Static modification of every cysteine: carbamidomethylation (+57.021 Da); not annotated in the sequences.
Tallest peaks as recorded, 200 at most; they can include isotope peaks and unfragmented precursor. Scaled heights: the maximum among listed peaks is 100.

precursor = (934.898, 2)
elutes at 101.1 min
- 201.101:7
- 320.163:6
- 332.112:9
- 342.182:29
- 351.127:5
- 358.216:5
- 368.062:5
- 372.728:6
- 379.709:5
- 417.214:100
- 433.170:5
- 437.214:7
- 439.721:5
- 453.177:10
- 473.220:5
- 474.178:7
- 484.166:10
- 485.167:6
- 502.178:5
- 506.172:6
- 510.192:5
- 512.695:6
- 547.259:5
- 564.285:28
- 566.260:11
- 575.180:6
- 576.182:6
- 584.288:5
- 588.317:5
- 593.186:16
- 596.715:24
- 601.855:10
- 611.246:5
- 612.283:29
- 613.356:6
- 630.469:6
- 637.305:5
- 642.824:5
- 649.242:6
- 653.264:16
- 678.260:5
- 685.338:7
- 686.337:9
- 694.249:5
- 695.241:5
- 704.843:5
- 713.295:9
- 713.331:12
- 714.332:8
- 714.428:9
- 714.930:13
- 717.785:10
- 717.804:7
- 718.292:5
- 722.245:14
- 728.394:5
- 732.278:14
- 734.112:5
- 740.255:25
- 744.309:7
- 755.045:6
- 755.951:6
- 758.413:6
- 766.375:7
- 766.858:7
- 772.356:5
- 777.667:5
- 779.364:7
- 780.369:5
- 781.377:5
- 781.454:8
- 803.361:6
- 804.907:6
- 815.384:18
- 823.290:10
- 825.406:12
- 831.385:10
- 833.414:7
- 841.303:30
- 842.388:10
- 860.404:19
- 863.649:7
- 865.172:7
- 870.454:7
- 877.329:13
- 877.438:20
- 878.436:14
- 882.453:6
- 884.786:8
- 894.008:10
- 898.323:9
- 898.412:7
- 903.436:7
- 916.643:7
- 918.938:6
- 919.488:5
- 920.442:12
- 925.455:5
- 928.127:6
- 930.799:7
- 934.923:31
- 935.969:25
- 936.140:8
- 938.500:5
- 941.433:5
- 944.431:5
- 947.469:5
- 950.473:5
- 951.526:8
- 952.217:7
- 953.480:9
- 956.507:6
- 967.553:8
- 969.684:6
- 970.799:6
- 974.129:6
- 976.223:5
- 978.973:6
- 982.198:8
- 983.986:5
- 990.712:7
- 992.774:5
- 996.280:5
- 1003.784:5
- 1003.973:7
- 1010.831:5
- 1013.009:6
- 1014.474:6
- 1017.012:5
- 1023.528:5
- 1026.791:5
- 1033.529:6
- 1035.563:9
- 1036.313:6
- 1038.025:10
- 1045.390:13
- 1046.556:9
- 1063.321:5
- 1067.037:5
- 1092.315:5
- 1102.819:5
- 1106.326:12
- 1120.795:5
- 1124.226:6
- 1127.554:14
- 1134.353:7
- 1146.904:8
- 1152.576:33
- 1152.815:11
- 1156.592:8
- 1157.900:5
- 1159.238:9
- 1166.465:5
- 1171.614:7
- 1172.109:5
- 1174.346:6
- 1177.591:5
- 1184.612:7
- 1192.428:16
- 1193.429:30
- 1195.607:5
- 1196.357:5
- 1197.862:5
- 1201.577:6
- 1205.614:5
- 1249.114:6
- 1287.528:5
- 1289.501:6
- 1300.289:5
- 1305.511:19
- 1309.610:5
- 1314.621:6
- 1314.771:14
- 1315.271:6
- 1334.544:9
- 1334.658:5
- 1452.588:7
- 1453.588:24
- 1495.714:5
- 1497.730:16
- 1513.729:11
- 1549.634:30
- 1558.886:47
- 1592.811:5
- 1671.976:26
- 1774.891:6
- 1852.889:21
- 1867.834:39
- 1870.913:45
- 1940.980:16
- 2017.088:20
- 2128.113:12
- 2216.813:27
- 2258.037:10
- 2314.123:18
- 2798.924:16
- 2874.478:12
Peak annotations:
320.163 → y(3)
417.214 → y(4)
564.285 → y(5)
332.112 → b(3)
593.186 → b(5)
740.255 → b(6)
841.303 → b(7)
898.323 → b(8)
1045.390 → b(9)
1192.428 → b(10)
1305.511 → b(11)
1452.588 → b(12)
1549.634 → b(13)
575.180 → b(5)-H2O
722.245 → b(6)-H2O
823.290 → b(7)-H2O
342.182 → PMI internal
453.177 → TGFM(ox) internal
Putative IDs:
1. DTDCTFTGFM(ox)LFPMIG, 0.99
Modified residues: oxidation on M10 | Formula: C83H121N17O26S3 | Calculated monoisotopic mass: 1867.7831 Da | Intensity explained: 19% | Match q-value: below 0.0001 | Order not shown by the fragments: D1-D3, C4-T5, M14-G16

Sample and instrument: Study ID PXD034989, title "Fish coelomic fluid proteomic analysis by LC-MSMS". Peptides were generated by digestion with trypsin. Acquired on timsTOF Pro.